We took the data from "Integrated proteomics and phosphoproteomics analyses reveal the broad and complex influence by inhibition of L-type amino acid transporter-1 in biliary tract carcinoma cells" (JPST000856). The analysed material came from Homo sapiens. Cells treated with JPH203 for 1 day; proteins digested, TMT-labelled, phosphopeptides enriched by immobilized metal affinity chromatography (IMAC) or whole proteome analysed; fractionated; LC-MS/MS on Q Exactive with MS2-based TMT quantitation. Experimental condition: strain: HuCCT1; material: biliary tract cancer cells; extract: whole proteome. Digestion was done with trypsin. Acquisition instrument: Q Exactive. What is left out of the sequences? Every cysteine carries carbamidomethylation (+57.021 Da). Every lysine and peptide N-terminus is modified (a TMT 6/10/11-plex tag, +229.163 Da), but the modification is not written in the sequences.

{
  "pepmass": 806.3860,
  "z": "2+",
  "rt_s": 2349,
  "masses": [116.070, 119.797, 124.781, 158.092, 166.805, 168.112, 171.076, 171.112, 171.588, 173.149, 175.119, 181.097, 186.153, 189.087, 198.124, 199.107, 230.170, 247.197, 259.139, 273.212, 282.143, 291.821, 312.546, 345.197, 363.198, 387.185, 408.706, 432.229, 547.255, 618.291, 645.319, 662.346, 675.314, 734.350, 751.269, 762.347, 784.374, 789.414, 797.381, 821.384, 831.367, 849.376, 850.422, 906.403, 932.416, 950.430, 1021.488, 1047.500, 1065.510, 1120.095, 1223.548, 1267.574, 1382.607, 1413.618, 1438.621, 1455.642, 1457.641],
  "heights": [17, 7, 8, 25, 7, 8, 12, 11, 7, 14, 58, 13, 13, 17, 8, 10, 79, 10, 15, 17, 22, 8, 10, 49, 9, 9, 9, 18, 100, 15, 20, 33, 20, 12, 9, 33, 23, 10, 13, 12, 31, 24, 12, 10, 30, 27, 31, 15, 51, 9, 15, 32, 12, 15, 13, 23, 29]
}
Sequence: DSDAGSSTPTTSTR
Match confidence: 99%
Could also be: nothing close
Chemical formula: C60[13C]4H107N18[15N]O29; Precursor mass error: -0.8 ppm; Intensity explained: 68%; Bond coverage: 10 of 13; From protein: SWI/SNF-related matrix-associated actin-dependent regulator of chromatin subfamily A member 4 (SMARCA4, P51532); Residues: 1416-1429; Organism: Homo sapiens; Precursor neutral mass: 1610.757 Da; Order not fixed by the main ion series: P9-T11, S12-T13
Assigned peaks: y(1)-NH3 158.092, internal ST-H2O 171.076, internal TP-CO 171.112, y(1) 175.119, internal TP-H2O 181.097, internal ST 189.087, internal TP 199.107, tag ion 230.170, y(2)-NH3 259.139, b(1) 345.197, y(3) 363.198, internal STPT 387.185, b(2) 432.229, b(3) 547.255, b(4) 618.291, y(6)-NH3 645.319, y(6) 662.346, b(5) 675.314, a(6) 734.350, b(6) 762.347, precursor-H2O++ 797.381, a(7) 821.384, b(7)-H2O 831.367, b(7) 849.376, y(8) 850.422, b(8)-H2O 932.416, b(8) 950.430, y(11) 1065.510, y(13) 1267.574